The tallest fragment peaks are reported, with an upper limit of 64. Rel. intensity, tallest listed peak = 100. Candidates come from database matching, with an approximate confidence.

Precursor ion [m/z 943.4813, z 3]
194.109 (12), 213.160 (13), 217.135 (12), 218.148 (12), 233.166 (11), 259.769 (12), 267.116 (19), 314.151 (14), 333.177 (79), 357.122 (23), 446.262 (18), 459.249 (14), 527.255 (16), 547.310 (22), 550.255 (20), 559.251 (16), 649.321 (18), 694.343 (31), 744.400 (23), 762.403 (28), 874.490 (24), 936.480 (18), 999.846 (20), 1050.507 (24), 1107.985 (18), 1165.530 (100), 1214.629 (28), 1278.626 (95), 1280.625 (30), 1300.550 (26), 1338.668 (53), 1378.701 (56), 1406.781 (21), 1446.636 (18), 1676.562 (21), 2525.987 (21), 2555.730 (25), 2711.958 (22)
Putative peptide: LVSSDFISSPFSAIVIDDQIM[+15.9949]TIGEK (0.55); or LVSSDFISSPFSAVIIDDQIM[+15.9949]TIGEK (0.35)
More than one sequence is compatible with the scan.
Neutral mass: 2827.422 Da
Ions assigned (best match): 213.160: b2, 333.177: y3, 446.262: y4, 547.310: y5, 649.321: b6, 694.343: y6, 744.400: b7-H2O, 762.403: b7, 1050.507: y9, 1214.629: y11-CH4SO, 1278.626: y11, 1338.668: b13

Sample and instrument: The protease used was trypsin.